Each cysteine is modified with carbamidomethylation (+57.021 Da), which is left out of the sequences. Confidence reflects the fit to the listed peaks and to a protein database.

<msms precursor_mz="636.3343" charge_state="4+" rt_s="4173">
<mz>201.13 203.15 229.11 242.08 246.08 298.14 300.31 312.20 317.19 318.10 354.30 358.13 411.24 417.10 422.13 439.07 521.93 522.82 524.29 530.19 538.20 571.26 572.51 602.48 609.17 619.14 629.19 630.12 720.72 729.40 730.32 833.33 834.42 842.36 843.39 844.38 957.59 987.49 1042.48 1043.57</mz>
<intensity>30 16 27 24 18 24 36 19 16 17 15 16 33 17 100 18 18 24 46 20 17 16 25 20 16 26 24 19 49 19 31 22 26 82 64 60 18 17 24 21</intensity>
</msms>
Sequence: no confident match
Neutral mass: 2541.308 Da

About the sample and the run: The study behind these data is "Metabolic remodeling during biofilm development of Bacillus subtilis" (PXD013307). The biological material was derived from Bacillus subtilis subsp. subtilis NCIB 3610 = ATCC 6051 = DSM 10. Sample details: strain: NCIB 3610; material: pellicle biofilm cells; time: 28 h. Protease for the digest: trypsin. Dissociation method: HCD. Low-resolution MS/MS; allow 0.5 m/z on fragment masses.